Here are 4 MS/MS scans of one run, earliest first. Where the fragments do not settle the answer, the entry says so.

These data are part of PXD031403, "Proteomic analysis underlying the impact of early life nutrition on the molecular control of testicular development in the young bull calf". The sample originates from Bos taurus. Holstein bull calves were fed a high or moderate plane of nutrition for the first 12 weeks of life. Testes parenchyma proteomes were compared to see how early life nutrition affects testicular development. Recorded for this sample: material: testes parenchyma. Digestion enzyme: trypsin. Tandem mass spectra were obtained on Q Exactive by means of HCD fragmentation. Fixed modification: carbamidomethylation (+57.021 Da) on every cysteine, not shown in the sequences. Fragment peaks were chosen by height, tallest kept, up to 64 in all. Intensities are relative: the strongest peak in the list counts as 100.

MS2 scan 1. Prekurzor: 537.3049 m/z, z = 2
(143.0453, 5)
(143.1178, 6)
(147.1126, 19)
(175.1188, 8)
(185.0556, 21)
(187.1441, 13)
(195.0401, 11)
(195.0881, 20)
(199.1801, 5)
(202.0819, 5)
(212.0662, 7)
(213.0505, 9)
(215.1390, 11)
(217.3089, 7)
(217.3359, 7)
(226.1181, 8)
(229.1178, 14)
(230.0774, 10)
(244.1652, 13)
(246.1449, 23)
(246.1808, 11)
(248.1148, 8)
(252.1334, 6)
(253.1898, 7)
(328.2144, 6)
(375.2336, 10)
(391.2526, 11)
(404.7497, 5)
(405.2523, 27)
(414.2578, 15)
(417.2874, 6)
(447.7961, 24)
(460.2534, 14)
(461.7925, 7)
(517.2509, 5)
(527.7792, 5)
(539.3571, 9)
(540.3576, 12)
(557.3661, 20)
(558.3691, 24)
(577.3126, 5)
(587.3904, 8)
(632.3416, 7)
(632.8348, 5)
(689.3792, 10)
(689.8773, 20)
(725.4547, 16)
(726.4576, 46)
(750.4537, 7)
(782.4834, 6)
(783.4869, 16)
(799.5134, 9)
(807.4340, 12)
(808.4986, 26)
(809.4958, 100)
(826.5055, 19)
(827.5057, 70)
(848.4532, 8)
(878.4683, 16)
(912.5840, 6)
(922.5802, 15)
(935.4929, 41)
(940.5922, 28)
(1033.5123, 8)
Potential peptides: no peptide assigned

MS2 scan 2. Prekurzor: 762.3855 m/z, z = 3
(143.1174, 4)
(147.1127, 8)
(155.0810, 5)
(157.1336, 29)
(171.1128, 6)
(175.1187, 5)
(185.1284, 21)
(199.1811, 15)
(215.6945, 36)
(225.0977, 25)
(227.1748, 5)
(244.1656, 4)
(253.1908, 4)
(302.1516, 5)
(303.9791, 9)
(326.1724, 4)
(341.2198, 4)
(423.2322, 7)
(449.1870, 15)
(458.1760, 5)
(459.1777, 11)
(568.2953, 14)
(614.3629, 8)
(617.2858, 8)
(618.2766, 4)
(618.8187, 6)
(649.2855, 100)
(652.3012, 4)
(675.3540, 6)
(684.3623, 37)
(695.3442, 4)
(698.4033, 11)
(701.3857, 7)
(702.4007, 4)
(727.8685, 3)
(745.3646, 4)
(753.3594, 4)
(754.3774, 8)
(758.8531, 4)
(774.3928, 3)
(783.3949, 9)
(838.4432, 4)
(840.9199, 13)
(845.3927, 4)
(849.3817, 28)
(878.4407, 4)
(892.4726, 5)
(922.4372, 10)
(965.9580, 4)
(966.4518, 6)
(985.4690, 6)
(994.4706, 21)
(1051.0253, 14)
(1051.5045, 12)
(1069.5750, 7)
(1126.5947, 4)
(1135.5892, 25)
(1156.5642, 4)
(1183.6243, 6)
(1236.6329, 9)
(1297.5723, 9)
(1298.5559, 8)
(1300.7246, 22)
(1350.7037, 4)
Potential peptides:
#1 AILGSYDSELTPAEHSPQLTR [0.99]
Fragment assignments:
175.12  y1
614.36  y5
701.39  y6
838.44  y7
1135.59  y10
568.30  y10^2+
1236.63  y11
618.82  y11^2+
675.35  y12^2+
783.39  y14^2+
840.92  y15^2+
922.44  y16^2+
965.96  y17^2+
994.47  y18^2+
1051.03  y19^2+
185.13  b2
684.36  y6-17
774.39  y14-18^2+
985.47  y18-18^2+
157.13  a2
966.45  y17^2+ iso1

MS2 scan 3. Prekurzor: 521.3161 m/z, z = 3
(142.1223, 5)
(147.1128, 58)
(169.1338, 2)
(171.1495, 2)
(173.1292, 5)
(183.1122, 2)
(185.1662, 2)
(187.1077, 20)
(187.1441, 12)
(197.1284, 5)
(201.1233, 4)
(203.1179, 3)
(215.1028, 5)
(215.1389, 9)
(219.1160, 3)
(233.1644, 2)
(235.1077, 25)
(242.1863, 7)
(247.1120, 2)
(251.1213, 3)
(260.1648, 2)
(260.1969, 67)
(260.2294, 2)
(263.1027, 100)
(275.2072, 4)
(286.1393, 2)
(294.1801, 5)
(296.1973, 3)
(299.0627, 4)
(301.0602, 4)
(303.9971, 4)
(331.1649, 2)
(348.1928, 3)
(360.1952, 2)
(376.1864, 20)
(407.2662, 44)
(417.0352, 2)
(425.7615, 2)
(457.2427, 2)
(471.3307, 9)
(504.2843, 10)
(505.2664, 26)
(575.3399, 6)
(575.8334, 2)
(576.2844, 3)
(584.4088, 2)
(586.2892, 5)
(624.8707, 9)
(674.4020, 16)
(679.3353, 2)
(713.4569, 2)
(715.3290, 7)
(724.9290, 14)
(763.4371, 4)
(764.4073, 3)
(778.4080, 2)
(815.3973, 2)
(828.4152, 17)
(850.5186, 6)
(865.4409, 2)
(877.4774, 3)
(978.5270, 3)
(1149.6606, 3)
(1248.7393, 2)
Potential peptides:
#1 ITVVDALHEIPVKK [0.99]
Fragment assignments:
147.11  y1
275.21  y2
471.33  y4
584.41  y5
713.46  y6
850.52  y7
425.76  y7^2+
1149.66  y10
575.34  y10^2+
1248.74  y11
624.87  y11^2+
674.40  y12^2+
724.93  y13^2+
215.14  b2
978.53  b9
197.13  b2-18
296.20  b3-18
187.14  a2
286.14  int(VDA)
Looks chimeric with: DVIEEYFK, charge 2, m/z 521.76; its peaks: b2 215.10, y2 294.18, y3 457.24, y4 586.29, y5 715.33, y6 828.42

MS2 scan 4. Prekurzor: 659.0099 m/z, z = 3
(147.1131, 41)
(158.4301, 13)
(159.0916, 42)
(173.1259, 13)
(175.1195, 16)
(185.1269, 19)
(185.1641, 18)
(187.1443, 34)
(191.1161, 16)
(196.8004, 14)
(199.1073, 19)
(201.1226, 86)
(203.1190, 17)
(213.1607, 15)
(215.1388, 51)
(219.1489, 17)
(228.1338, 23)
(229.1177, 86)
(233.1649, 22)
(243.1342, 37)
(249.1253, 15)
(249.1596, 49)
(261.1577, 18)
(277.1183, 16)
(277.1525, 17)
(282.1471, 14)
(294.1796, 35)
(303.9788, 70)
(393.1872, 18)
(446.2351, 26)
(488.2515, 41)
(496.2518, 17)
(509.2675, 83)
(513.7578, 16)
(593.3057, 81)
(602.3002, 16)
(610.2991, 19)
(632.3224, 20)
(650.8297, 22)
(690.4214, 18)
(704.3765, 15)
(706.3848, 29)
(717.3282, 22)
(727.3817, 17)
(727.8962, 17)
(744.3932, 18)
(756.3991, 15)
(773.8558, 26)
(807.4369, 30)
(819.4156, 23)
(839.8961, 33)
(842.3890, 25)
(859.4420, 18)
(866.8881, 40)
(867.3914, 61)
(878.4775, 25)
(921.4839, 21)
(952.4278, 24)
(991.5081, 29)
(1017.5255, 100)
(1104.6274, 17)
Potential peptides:
#1 VQEAIDEGIAAATIFSPSR [0.90]
Fragment assignments:
175.12  y1
446.24  y4
593.31  y5
706.38  y6
807.44  y7
878.48  y8
228.13  b2
842.39  b8